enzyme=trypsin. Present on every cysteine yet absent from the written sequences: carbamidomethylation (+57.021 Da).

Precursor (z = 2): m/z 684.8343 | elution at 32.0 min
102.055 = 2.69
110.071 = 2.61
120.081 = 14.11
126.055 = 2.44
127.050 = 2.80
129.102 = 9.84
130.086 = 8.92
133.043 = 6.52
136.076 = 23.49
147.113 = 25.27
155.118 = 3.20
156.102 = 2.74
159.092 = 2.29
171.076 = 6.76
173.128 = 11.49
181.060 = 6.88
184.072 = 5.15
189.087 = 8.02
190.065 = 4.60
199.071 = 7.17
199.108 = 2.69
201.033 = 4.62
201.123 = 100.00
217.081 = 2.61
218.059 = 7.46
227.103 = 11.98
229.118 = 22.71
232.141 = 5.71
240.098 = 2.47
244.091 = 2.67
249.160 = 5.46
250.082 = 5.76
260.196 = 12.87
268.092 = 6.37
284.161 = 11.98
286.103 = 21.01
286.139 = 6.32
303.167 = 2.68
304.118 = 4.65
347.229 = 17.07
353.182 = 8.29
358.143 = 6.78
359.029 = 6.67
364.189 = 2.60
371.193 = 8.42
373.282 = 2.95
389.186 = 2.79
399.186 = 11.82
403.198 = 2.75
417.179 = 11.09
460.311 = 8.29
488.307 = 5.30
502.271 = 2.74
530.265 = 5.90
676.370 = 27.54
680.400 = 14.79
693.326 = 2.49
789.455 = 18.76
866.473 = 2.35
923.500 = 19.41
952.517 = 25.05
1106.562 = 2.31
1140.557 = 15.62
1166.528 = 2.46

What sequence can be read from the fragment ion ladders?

The precursor at m/z 684.8343 with charge 2+ has a neutral mass of 1367.654 Da.

y-ion ladder, read starting at the C-terminus, from H2O plus a proton (19.018):
y1 147.113: +128.095 = K
y2 260.196: +113.083 = L/I
y3 347.229: +87.033 = S
y4 460.311: +113.082 = L/I
y6 680.400: +220.089 = maybe G + Y; order not shown
y7 866.473: +186.073 = W
y8 923.500: +57.027 = G
y10 1140.557: +217.057 = maybe C(+57.02) + G; order not shown
From the final y ion to the whole peptide (MH+): 228.10 = maybe D + L/I, or E + V, or M + P, or N + N; order not shown

The b ions, taken from the N-terminus, build up from a proton (1.007):
b2 229.118: +228.111 = maybe D + L/I, or E + V, or M + P; order not shown
b3 286.139: +57.021 = G

The complement of y 923.500 lies 160.03 from b 286.139: C(+57.02)

That gives <gap 228.111>GCGW<gap 220.089>LSLK; these steps do not settle the rest. L stands for leucine or isoleucine, which have the same mass.

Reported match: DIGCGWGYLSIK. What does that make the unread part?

The gap of 228.111 is DI, calculated 228.111.
The gap of 220.089 is GY, calculated 220.085.
The whole peptide comes to 1367.654 Da, against 1367.654 measured.

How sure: 99%
Fragment ions:
129.102,y1-H2O
130.086,y1-NH3
133.043,immonium C(cam)
136.076,immonium Y
147.113,y1
159.092,immonium W
190.065,int(GC-CO)
201.123,a2
218.059,int(GC)
229.118,b2
260.196,y2
286.139,b3
347.229,y3
364.189,int(YLS)
460.311,y4
680.400,y6
866.473,y7
923.500,y8
1140.557,y10